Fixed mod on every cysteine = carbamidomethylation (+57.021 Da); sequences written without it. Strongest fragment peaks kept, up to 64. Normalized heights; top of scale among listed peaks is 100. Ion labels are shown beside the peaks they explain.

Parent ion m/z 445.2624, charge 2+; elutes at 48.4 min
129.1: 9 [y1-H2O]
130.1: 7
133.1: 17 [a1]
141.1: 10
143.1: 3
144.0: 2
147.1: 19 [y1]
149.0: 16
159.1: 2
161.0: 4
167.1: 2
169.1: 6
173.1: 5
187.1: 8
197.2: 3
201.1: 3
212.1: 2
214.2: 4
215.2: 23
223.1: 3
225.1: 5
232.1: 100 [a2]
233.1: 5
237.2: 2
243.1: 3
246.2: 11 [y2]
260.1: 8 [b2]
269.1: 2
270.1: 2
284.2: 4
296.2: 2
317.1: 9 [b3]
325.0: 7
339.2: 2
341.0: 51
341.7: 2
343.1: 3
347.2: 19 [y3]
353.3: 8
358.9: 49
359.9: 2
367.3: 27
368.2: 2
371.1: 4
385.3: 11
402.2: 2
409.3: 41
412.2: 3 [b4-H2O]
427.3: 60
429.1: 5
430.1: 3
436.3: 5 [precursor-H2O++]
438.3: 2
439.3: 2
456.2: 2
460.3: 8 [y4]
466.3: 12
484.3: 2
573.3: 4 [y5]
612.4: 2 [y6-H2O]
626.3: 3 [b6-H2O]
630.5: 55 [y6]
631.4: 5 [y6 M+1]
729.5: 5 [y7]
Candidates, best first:
1) CVGLITVK, probability 99%
Modified residues: only the fixed ones; Calculated monoisotopic mass: 888.5103 Da; Bond coverage: 7 of 7; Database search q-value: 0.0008; Precursor neutral mass: 888.510 Da; Order not shown by the fragments: none

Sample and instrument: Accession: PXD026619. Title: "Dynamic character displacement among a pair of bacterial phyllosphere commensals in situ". Organisms in this study: Rhizobium sp. Leaf68 and Sphingomonas sp. Leaf257. The enzyme used for digestion was trypsin. Instrument = Orbitrap Fusion; fragmentation = HCD. Expect fragment mass errors of up to 0.5 m/z.